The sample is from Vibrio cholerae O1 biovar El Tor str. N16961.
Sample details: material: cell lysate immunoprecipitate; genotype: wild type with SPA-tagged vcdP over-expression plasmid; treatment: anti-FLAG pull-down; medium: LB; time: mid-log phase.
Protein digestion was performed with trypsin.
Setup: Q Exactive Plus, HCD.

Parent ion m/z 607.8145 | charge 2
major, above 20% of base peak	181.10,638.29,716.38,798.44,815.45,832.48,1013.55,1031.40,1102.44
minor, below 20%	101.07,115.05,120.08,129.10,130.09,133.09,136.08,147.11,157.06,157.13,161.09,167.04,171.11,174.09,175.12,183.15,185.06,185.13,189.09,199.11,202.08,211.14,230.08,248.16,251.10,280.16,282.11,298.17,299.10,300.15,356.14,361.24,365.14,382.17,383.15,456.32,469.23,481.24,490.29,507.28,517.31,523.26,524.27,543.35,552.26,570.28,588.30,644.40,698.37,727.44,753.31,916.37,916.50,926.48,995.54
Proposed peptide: SNPTVPEELTK (confidence 99%)
Chemical formula: C52H87N13O20
Calculated monoisotopic mass: 1213.6190 Da
Neutral mass: 1213.614 Da
Order not shown by the fragments: S1-N2, P6-E7
Identified fragments: y1-H2O (129.10) | y1-NH3 (130.09) | y1 (147.11) | a2 (174.09) | b2-NH3 (185.06) | b2 (202.08) | y2 (248.16) | internal PTV-H2O (280.16) | b3-NH3 (282.11) | internal PTV (298.17) | internal PEE (356.14) | y3 (361.24) | b4-H2O (382.17) | b4-NH3 (383.15) | internal PEEL (469.23) | b5-H2O (481.24) | y4 (490.29) | y9 2+ (507.28) | internal PTVPE (524.27) | internal PEELT (570.28) | y6-H2O (698.37) | y6 (716.38) | y7 (815.45) | y8 (916.50) | y9-H2O (995.54) | y9 (1013.55)